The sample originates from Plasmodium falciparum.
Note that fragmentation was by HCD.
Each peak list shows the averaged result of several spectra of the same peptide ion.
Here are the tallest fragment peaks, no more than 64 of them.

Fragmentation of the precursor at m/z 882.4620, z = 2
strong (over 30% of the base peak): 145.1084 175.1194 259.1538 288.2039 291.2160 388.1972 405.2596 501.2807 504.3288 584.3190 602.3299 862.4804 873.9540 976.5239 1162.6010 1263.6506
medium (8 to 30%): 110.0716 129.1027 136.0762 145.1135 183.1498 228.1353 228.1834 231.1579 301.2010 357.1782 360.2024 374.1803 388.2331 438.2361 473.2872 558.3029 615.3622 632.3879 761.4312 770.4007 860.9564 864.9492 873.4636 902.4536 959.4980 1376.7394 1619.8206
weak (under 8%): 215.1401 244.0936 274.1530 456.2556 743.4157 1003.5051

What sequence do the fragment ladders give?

Precursor m/z = 882.4620, charge = 2+, neutral mass = 1762.909 Da.

y-ion series, C-terminus onward, starting at 19.018 (water plus a proton):
y1 291.2160: +272.1982 = K(+144.10)
y2 405.2596: +114.0436 = N
y3 504.3288: +99.0692 = V
y4 632.3879: +128.0591 = Q
y5 761.4312: +129.0433 = E
y6 862.4804: +101.0492 = T
y7 976.5239: +114.0435 = N
y8 1162.6010: +186.0771 = W
y9 1263.6506: +101.0496 = T
y10 1376.7394: +113.0888 = L/I
Mass difference, last y ion to MH+: 387.18 = tentatively D + Q, or E + N, after taking off the terminal +144.10, order unknown

b ladder, read from the N-terminal end, beginning with a proton (1.007):
b1 259.1538: +258.1465 = N with the terminal +144.10
b2 388.1972: +129.0434 = E
b3 501.2807: +113.0835 = L/I
b4 602.3299: +101.0492 = T
b6 902.4536: +300.1237 = tentatively H + Y, or N + W, order unknown
b7 1003.5051: +101.0515 = T

The sequence assigned to this spectrum is (itraq4)-NELTWNTEQVNK(itraq4), and its computed mass is 1762.909 Da. The steps do not tell L from I, so the letters chosen there are not shown by the ladders.

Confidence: 99%
Assigned peaks: b2 at 388.1972, y1 at 291.2160, y2 at 405.2596, b4-H2O at 584.3190, b3 at 501.2807, y7 at 976.5239, b4 at 602.3299, y3 at 504.3288, parent-NH3^2 at 873.9540, cleaved tag at 145.1084, y8 at 1162.6010, b1 at 259.1538, y9 at 1263.6506, y6 at 862.4804, y4 at 632.3879, a3 at 473.2872, a2 at 360.2024, y5 at 761.4312, parent-H2O^2 at 873.4636, y7-NH3 at 959.4980, y4-NH3 at 615.3622, b6 at 902.4536, b5-H2O at 770.4007, y10 at 1376.7394, internal QV at 228.1353, y2-NH3 at 388.2331, a1 at 231.1579, internal EQV at 357.1782, b7 at 1003.5051, y5-H2O at 743.4157, internal LT at 215.1401